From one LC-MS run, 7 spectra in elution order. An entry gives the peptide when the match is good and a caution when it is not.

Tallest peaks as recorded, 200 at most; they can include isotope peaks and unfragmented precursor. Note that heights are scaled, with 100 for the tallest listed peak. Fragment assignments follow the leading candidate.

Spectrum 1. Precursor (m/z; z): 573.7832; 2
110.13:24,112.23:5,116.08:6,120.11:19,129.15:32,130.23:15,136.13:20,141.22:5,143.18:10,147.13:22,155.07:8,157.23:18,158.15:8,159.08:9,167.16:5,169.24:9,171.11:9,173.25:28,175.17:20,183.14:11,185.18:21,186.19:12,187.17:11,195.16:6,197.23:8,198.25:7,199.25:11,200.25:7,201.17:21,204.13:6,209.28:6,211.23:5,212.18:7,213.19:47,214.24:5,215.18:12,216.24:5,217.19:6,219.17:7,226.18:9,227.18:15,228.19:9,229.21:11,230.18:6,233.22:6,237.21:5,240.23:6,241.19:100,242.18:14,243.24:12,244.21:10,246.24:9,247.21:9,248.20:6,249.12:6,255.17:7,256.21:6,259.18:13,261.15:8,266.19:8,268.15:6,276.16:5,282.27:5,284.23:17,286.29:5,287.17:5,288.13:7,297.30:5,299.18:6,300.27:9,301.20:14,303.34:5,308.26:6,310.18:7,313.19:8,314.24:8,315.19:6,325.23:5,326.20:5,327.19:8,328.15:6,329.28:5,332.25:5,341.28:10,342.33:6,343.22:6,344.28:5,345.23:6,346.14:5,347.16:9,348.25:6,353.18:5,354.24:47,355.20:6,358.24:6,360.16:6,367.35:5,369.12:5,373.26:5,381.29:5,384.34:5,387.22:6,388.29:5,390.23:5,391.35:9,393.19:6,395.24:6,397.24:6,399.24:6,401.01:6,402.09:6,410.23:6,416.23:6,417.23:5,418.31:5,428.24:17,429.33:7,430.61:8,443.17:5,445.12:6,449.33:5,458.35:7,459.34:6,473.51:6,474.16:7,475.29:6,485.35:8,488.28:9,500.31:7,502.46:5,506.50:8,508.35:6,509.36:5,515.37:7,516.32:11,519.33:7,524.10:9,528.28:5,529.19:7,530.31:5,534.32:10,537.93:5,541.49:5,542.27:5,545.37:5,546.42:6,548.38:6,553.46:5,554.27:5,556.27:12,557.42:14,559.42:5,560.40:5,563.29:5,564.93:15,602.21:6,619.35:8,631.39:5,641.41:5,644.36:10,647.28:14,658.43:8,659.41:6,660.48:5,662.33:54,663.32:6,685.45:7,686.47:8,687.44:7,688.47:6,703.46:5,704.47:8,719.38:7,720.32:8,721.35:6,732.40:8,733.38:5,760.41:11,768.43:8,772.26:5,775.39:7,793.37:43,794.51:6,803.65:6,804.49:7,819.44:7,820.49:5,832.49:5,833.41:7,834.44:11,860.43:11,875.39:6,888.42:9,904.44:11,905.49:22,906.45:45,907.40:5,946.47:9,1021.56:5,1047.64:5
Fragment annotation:
* 241.19 = b2
* 662.33 = y6
* 354.24 = b3
* 213.19 = a2
* 906.45 = y8
* 793.37 = y7
* 129.15 = y1-H2O
* 110.13 = Imm-H
* 147.13 = y1
* 120.11 = Imm-F
* 284.23 = y2
* 428.24 = y4
* 564.93 = prec-H2O^2+
* 341.28 = y3
* 644.36 = y6-H2O
* 888.42 = y8-H2O
* 266.19 = y2-H2O
* 485.35 = b4
* 775.39 = y7-H2O
* 429.33 = y4 iso1
* 719.38 = b6
* 663.32 = y6 iso1
* 355.20 = b3 iso1
* 794.51 = y7 iso1
* 326.20 = a3
* 907.40 = y8 iso1
* 554.27 = b5-H2O
Peptide: (+26)-VDLMSFSGHK
Confidence: 85%

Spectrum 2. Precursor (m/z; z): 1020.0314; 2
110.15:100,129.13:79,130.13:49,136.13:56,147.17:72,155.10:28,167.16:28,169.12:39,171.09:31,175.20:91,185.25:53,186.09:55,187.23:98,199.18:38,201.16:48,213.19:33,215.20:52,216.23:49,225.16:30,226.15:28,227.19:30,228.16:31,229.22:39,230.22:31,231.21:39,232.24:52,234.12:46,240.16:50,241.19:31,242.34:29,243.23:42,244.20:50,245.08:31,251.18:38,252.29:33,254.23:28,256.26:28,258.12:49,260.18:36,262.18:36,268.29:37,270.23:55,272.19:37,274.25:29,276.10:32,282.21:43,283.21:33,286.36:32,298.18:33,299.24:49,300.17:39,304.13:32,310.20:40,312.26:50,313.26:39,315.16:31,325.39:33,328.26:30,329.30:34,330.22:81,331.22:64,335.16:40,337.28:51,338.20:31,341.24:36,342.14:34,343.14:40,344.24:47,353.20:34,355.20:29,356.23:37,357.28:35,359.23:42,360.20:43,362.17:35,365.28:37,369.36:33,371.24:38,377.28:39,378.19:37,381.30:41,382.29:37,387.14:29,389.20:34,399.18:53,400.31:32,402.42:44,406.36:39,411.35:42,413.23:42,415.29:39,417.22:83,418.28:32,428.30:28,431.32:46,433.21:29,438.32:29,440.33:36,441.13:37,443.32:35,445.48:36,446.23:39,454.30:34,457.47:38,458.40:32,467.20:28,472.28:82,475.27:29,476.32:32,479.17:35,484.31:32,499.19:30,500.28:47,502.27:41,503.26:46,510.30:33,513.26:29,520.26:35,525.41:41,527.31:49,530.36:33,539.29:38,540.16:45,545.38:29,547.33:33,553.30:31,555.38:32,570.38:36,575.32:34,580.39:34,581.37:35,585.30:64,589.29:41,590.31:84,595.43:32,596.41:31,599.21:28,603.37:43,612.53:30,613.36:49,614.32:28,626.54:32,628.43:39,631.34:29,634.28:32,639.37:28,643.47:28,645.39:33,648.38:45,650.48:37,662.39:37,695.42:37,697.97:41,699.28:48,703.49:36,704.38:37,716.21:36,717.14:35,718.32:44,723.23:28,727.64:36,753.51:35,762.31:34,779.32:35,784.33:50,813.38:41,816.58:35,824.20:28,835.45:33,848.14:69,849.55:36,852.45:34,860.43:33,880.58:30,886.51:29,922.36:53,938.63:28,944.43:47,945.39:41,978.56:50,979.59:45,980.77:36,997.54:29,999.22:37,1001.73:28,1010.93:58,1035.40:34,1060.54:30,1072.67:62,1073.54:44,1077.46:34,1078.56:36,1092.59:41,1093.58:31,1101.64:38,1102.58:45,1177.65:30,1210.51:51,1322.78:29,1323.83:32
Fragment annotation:
* 110.15 = Imm-H
* 187.23 = a2
* 175.20 = y1
* 590.31 = y6
* 472.28 = b5
* 1010.93 = prec-H2O^2+
* 215.20 = b2
* 1210.51 = y11
* 944.43 = y9
* 344.24 = b3
* 503.26 = y5
* 603.37 = b6
* 415.29 = b4
* 446.23 = y4
* 703.49 = y7
* 816.58 = y8
* 304.13 = y2
* 1323.83 = y12
* 612.53 = b11^2+
* 428.30 = y4-H2O
Peptide: TIEAGMILHQ(deam)QLLSGAAER
Confidence: 55%
Alternative assignments: TIEAGMILHQQ(deam)LLSGAAER (35%)
Too few site-determining ions to place the modification firmly.

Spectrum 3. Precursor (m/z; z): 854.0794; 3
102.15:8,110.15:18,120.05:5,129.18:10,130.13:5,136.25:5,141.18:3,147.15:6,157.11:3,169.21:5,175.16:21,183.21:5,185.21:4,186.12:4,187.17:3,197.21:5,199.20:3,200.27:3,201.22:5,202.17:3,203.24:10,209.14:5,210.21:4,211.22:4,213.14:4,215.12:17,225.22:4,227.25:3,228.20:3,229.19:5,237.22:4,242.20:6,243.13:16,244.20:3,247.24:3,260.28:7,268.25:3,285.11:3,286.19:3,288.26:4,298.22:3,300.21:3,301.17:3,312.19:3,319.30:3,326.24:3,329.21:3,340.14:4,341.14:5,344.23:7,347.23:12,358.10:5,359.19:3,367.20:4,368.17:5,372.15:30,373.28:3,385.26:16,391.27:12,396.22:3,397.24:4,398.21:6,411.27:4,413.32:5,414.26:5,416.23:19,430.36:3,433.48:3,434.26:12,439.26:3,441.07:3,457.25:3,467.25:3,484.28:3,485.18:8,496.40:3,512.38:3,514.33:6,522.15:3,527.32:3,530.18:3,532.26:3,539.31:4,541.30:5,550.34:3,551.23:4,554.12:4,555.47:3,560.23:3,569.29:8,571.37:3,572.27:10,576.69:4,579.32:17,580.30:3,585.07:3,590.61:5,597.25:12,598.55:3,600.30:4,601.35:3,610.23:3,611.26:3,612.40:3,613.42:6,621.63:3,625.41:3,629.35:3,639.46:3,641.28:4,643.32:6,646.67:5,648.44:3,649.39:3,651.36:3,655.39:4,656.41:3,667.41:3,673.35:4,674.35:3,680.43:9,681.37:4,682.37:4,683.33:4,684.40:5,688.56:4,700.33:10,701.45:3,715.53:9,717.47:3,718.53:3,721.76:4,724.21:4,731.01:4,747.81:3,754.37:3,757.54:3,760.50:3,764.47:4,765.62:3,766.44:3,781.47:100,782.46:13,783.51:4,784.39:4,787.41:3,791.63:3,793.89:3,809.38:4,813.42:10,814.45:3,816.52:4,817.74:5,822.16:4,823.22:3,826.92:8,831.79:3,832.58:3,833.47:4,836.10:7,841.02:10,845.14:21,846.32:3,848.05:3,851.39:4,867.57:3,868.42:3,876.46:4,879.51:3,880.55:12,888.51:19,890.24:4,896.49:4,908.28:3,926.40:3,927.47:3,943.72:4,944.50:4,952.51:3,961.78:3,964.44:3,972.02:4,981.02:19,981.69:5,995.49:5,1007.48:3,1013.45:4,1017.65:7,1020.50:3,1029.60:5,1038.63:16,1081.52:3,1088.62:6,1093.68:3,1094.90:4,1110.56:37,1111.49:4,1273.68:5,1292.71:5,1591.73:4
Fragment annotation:
* 781.47 = y7
* 372.15 = b3
* 845.14 = y16^2+
* 175.16 = y1
* 888.51 = y17^2+
* 981.02 = y19^2+
* 110.15 = Imm-H
* 215.12 = a2
* 385.26 = y3
* 1038.63 = y20^2+
* 243.13 = b2
* 782.46 = y7 iso1
* 391.27 = y7^2+
* 880.55 = y8
* 841.02 = b16^2+
* 572.27 = a5
* 715.53 = y13^2+
* 485.18 = b4
* 1017.65 = y9
* 613.42 = y5
* 514.33 = y4
* 120.05 = Imm-F
* 684.40 = y6
* 1292.71 = y12
* 288.26 = y2
* 600.30 = b5
* 373.28 = b3 iso1
Peptide: C(pyrocam)VELDGQSGTTHGFAHVPAVEPLR
Confidence: 70%

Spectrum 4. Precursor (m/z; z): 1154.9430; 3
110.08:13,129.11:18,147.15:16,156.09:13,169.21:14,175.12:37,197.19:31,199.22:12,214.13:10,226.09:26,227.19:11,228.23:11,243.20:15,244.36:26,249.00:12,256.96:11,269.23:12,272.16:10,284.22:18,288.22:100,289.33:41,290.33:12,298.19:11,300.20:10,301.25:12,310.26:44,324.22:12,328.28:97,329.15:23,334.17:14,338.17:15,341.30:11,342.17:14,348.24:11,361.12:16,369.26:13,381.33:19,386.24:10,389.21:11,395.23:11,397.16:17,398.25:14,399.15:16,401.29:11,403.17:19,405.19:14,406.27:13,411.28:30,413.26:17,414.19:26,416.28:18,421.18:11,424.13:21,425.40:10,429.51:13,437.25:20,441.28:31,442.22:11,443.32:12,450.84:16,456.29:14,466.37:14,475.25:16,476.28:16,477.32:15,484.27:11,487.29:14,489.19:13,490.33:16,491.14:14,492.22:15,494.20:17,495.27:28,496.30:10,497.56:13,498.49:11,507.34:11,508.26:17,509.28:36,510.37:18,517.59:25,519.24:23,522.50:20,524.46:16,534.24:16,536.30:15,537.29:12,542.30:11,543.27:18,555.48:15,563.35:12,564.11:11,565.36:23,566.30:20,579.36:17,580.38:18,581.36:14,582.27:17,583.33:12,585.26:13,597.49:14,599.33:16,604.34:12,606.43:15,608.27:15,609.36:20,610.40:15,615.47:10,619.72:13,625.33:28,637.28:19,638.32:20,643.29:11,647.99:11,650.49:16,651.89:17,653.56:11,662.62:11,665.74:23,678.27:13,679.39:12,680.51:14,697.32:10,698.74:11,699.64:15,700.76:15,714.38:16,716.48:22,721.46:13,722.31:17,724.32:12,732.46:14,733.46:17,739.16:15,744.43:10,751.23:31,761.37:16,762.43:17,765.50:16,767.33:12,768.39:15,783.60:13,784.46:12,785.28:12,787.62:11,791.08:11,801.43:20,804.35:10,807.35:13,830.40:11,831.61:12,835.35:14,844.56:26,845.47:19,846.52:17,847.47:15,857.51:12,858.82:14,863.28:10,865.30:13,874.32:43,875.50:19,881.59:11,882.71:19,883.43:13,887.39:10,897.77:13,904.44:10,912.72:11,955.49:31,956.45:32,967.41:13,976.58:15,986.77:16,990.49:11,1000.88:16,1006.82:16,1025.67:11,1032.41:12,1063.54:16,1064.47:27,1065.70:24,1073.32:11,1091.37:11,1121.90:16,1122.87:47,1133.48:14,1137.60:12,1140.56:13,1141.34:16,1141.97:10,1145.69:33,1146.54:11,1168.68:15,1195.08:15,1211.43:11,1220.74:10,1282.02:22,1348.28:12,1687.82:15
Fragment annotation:
* 328.28 = b3
* 310.26 = b3-H2O
* 175.12 = y1
* 441.28 = b4
* 955.49 = y8
* 801.43 = b8
* 714.38 = b7
* 650.49 = y5
* 1168.68 = y22^2+
* 1687.82 = y15
* 110.08 = Imm-H
* 721.46 = y6
* 1140.56 = y10
* 643.29 = b6
* 442.22 = b4 iso1
* 542.30 = b5
* 300.20 = a3
Peptide: MPVITTASVPQGPNGPLIPEIHANAPHAQYIAR picked at isotope +2
Confidence: 65%
Alternative assignments: MPVITTASVPQGPN(deam)GPLIPEIHANAPHAQYIAR picked at isotope +1 (10%)
Either deamidation, or the instrument picked a heavier isotope.

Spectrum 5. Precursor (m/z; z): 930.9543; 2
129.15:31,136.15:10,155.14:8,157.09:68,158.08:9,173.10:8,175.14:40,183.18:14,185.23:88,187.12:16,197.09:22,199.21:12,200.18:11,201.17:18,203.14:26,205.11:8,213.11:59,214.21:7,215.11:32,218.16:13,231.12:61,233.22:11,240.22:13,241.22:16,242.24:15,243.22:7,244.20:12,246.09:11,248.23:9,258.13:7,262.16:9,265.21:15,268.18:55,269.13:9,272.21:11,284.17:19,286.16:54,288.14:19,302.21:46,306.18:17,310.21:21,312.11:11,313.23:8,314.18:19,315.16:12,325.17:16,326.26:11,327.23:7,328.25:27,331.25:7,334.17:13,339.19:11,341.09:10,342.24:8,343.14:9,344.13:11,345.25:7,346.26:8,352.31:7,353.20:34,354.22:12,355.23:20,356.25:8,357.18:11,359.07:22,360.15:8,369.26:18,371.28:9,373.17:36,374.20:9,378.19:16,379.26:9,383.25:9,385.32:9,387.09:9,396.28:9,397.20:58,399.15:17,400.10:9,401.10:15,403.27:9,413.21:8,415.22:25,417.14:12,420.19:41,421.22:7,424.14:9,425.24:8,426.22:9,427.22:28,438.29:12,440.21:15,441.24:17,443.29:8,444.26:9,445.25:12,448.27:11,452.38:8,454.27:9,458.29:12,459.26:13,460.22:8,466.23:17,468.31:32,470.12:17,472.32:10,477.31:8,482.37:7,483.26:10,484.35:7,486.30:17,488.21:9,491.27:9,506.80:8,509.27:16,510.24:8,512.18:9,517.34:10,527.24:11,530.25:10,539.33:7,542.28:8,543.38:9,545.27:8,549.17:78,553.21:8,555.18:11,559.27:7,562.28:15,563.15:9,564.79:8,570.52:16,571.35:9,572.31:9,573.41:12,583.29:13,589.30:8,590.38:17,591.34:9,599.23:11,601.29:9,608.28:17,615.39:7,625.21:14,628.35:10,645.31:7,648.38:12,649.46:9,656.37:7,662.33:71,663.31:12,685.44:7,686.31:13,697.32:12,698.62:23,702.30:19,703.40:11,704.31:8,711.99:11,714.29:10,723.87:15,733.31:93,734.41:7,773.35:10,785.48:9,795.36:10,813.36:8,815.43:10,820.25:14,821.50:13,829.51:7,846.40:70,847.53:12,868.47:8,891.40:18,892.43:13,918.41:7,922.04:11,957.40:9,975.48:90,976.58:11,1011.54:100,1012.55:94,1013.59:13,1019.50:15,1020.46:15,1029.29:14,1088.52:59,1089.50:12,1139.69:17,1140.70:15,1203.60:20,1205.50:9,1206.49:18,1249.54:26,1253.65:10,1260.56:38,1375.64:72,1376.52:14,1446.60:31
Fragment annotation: no ion series assigned
Peptide: unidentified

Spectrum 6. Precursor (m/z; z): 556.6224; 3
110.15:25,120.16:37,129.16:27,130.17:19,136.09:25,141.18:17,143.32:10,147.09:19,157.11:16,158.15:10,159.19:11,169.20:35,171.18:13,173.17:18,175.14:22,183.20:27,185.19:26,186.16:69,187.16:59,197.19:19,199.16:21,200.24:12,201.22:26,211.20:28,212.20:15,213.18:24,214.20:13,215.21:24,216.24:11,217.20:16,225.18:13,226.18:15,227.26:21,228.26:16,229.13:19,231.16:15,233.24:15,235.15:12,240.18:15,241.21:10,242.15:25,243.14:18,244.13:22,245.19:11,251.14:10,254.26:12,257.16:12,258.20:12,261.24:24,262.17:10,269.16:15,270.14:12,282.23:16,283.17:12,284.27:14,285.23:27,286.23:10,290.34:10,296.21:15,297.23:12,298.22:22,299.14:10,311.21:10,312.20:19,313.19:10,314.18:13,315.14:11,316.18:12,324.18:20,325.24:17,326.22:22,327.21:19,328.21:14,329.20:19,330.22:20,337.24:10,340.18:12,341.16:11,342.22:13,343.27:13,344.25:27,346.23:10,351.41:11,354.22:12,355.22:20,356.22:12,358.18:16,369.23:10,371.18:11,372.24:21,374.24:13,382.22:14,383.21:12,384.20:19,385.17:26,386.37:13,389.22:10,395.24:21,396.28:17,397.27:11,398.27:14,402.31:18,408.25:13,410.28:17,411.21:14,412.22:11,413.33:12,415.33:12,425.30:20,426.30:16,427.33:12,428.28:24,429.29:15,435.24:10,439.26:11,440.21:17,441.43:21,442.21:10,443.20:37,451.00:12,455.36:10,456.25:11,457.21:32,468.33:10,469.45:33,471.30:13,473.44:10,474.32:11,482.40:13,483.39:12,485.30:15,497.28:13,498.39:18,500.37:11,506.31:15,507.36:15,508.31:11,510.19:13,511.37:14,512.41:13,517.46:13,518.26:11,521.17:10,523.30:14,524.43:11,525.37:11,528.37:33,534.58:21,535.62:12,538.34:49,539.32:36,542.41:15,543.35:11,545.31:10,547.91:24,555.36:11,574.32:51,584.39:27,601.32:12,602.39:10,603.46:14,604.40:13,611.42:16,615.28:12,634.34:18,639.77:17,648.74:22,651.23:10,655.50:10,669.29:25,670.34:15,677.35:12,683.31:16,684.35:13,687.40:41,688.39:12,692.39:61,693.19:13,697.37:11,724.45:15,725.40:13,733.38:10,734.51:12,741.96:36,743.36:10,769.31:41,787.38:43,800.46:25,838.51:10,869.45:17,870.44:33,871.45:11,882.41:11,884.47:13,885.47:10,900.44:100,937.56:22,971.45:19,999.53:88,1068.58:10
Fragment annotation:
* 186.16 = b2
* 692.39 = y13^2+
* 574.32 = y6
* 687.40 = y7
* 741.96 = y14^2+
* 469.45 = y9^2+
* 285.23 = b3 or y3-H2O
* 110.15 = Imm-H
* 800.46 = y8
* 175.14 = y1
* 937.56 = y9
* 372.24 = b4
* 402.31 = y4
* 517.46 = y5
* 688.39 = y7 iso1
* 1068.58 = y10
Peptide: ANVSQ(deam)VMHIIGDVAGR
Confidence: 95%

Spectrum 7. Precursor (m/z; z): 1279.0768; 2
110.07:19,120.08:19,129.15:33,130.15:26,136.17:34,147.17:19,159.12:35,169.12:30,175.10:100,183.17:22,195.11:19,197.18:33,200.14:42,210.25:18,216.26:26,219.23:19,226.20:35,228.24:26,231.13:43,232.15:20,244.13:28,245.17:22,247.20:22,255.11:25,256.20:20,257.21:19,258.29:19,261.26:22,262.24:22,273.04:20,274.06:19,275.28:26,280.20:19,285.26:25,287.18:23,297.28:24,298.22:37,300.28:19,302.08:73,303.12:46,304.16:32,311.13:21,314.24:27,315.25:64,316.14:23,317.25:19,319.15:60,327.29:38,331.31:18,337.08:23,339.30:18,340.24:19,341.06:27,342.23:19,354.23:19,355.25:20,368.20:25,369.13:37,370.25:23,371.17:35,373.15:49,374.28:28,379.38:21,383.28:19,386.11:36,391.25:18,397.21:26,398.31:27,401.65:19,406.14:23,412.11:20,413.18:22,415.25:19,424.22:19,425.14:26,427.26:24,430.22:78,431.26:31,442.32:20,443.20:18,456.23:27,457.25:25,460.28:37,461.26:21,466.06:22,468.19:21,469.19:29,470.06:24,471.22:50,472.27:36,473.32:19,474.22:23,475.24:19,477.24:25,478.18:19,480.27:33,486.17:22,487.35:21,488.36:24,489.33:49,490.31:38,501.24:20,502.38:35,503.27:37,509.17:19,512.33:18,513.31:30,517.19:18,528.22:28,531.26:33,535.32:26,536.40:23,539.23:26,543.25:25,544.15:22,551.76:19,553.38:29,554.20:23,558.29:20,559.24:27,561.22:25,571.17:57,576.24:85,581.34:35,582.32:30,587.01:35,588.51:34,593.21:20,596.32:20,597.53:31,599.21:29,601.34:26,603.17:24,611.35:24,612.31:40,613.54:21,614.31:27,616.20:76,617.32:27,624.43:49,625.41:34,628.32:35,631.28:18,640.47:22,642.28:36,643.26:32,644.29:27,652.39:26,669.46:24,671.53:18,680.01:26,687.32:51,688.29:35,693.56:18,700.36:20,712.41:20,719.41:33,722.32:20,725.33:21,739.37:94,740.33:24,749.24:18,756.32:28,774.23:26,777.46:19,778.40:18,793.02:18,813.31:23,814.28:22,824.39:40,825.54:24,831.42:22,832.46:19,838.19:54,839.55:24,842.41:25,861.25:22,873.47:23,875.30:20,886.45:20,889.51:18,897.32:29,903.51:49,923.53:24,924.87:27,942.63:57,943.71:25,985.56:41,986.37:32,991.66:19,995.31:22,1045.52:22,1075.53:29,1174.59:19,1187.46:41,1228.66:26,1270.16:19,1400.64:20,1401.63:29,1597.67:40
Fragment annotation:
* 175.10 = y1
* 739.37 = y5
* 576.24 = y4
* 430.22 = b4
* 616.20 = b5
* 302.08 = b3
* 838.19 = y6
* 687.32 = b6
* 471.22 = y3-H2O
* 489.33 = y3
* 231.13 = b2
* 985.56 = y7
* 159.12 = Imm-W
* 136.17 = Imm-Y
* 986.37 = y7 iso1
* 431.26 = b4 iso1
* 599.21 = b5-NH3
* 617.32 = b5 iso1
* 774.23 = a7
* 1228.66 = y9
* 842.41 = b8-NH3
* 740.33 = y5 iso1
* 831.42 = a8
* 413.18 = b4-NH3
* 412.11 = b4-H2O
* 1400.64 = y11
* 120.08 = Imm-F
Peptide: DDAQWADGTPVTAQDFVYSWQR picked at isotope +1
Confidence: 98%

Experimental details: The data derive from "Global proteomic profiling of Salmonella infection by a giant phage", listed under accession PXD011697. Sample: Salmonella phage SPN3US. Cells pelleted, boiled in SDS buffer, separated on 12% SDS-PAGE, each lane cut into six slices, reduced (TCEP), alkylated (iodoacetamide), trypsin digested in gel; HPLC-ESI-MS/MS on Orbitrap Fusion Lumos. Conditions of this sample: material: cells; medium: M9CA medium with glucose. Protein digestion was performed with trypsin. Note that the instrument was Orbitrap Fusion Lumos. Low-resolution MS/MS; allow 0.5 m/z on fragment masses.